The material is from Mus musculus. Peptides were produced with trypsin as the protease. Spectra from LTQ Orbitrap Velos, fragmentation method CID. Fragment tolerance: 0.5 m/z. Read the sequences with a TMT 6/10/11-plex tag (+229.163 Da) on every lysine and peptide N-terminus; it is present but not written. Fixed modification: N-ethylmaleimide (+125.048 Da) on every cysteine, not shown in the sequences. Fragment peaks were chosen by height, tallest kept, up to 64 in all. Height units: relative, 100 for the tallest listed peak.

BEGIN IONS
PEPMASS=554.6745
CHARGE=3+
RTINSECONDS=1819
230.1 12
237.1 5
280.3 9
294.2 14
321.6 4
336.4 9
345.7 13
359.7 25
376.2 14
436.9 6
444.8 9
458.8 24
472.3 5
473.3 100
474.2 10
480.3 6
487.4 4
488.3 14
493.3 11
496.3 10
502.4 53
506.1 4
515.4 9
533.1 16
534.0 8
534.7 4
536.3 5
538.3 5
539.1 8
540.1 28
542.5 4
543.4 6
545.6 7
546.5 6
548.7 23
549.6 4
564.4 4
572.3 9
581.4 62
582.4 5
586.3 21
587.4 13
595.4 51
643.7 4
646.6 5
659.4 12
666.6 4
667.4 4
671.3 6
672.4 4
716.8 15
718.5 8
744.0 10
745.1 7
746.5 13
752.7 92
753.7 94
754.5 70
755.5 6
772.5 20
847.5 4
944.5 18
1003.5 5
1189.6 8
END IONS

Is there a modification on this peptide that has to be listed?
No, there is none to report.

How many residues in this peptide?
Length: 8 residues.

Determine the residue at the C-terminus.
Lysine, written K.

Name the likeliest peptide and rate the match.
KMPTSWPK
Probability: 0.99

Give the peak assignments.
y1 376.2; y2 473.3; y3 659.4; y4 746.5; y5 847.5; y6 944.5; y7²⁺ 538.3; b1²⁺ 294.2; b2 718.5; b2²⁺ 359.7; b4²⁺ 458.8; b5 1003.5; b5²⁺ 502.4; b6 1189.6; b6²⁺ 595.4; b5-H2O²⁺ 493.3; b6-H2O²⁺ 586.3; prec-H2O³⁺ 548.7; y2 M+1 474.2

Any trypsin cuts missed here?
Yes, 1; the enzyme did not cut after K1.